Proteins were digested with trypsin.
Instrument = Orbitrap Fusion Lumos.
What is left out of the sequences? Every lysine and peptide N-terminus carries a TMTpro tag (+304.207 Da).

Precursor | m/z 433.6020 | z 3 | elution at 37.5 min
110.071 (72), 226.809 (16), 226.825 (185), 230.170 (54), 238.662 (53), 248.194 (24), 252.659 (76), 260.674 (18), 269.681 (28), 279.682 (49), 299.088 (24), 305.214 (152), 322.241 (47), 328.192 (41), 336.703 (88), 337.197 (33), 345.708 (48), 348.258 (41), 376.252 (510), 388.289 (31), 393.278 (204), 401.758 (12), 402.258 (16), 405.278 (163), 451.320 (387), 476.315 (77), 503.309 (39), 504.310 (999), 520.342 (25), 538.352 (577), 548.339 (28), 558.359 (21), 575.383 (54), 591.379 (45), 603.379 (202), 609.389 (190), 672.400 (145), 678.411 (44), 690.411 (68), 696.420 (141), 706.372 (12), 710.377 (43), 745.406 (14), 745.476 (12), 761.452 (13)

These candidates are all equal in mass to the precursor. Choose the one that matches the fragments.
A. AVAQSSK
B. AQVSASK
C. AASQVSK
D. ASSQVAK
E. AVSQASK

Best fit: B

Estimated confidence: almost certain
Fragment ions:
y2-H2O 2+: 260.674
y2 2+: 269.681
intact tag: 305.214
a1: 348.258
b1: 376.252
y1: 451.320
a2: 476.315
b2: 504.310
y2-H2O: 520.342
y2: 538.352
a3: 575.383
y3-H2O: 591.379
b3: 603.379
y3: 609.389
b4-H2O: 672.400
y4-H2O: 678.411
b4: 690.411
y4: 696.420
b5: 761.452